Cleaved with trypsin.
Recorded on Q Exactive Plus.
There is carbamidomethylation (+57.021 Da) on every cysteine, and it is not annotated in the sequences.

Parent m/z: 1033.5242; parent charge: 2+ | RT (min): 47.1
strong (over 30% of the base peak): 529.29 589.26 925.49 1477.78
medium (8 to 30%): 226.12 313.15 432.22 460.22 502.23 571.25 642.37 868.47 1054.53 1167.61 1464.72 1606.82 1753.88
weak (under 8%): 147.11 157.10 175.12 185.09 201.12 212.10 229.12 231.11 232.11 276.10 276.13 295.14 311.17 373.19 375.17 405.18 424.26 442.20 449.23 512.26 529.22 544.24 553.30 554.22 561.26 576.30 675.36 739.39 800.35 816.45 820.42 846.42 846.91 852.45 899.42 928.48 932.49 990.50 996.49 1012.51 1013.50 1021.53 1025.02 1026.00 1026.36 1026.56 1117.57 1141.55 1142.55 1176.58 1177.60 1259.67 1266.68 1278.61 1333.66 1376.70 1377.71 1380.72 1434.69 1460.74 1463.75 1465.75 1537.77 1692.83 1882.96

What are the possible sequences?
SPQFEPNVIEGPEIPAWR (secure, 99%)

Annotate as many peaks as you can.
y13 (1477.78), y4 (529.29), b5 (589.26), y8 (925.49), y9 (1054.53), y10 (1167.61), b4 (460.22), y14 (1606.82), internal-PQ (226.12), b3 (313.15), y15 (1753.88), y5 (642.37), internal-PQFE (502.23), b5-H2O (571.25), a4 (432.22), y7 (868.47), a5 (561.26), b12-NH3 (1278.61), internal-PQF (373.19), y11 (1266.68), internal-PNV (311.17), b8 (899.42), y13^2 (739.39), y1 (175.12), b4-H2O (442.20), internal-QFE (405.18), a2 (157.10), y12 (1380.72), b2 (185.09), b3-H2O (295.14), internal-PNVIE (553.30), internal-PN (212.10), b10+i (1142.55), b9 (1012.51), internal-PNVI (424.26), internal-QF (276.13), b10 (1141.55), y13-NH3 (1460.74), y4-NH3 (512.26), b7 (800.35)

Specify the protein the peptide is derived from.
Uncharacterized protein (NEZAVI_LOCUS9933, A0A9P0HF77), residues 171 to 188.

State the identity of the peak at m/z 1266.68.
The peak at m/z 1266.68 is y11: the last 11 residues (VIEGPEIPAWR), charge 1+.